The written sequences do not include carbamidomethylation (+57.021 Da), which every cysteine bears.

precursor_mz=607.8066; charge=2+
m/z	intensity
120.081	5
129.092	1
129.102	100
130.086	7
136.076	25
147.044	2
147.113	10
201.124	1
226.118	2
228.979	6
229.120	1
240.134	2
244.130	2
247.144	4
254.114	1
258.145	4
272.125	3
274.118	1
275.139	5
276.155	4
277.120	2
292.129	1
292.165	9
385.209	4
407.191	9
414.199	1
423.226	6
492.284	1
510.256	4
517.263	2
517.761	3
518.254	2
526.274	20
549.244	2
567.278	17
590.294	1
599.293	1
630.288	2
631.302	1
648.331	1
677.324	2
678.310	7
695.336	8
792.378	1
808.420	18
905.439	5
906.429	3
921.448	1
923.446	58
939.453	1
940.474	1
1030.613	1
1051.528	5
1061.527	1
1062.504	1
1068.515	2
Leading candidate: YKDLQGSFEK
Reliability: 99%
Mods: none
Molecular formula: C55H83N13O18
Bond coverage: 9 of 9
Measured neutral mass: 1213.599 Da
Interpreted peaks: 120.081 [immonium F] | 129.102 [y1-H2O] | 130.086 [y1-NH3] | 136.076 [immonium Y] | 147.113 [y1] | 201.124 [int(DL-CO)] | 229.120 [int(DL)] | 244.130 [int(KD)] | 258.145 [y2-H2O] | 274.118 [int(GSF-H2O)] | 275.139 [b2-NH3] | 276.155 [y2] | 277.120 [int(FE)] | 292.129 [int(GSF)] | 292.165 [b2] | 407.191 [b3] | 414.199 [int(DLQG)] | 423.226 [y3] | 510.256 [y4] | 517.263 [y9-H2O++] | 517.761 [y9-NH3++] | 526.274 [y9++] | 567.278 [y5] | 599.293 [precursor-NH3++] | 631.302 [b5-NH3] | 648.331 [b5] | 677.324 [y6-H2O] | 678.310 [y6-NH3] | 695.336 [y6] | 808.420 [y7] | 905.439 [y8-H2O] | 906.429 [y8-NH3] | 921.448 [b8-H2O] | 923.446 [y8] | 939.453 [b8]

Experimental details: Sample details: organism: Metallosphaera javensis; material: whole cells; treatment: none (host monoculture). Digestion: trypsin. Instrument = Orbitrap Exploris 480; fragmentation = HCD.